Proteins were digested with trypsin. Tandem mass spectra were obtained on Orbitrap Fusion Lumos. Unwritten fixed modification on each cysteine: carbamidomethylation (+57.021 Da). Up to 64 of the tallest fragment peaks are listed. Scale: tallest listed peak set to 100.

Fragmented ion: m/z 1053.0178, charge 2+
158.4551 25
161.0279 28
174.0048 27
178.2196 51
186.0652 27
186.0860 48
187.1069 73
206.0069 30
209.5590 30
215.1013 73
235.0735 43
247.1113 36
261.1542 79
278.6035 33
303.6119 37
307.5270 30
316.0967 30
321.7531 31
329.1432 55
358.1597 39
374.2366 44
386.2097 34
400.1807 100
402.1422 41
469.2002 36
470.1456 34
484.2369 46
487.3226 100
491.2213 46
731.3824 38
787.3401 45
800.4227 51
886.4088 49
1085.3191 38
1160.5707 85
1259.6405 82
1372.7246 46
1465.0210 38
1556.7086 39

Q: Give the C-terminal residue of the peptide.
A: Lysine (K)

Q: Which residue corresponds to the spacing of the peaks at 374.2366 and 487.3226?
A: A gap of 113.0860 fits leucine or isoleucine (L/I), residue mass 113.0841.

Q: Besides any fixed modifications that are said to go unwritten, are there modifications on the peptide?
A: Yes: oxidation on M6.

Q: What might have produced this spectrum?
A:
1. DVNASM(ox)VLVSDNIEDLLNK	99%

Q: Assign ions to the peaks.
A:
b4	400.18
y4	487.32
y10	1160.57
y11	1259.64
y2	261.15
b2	215.10
a2	187.11
b3	329.14
int NA	186.09
y12	1372.72
y3	374.24
int SM(ox)	235.07
int IED	358.16
y6	731.38
b5-H2O	469.20
int M(ox)V	247.11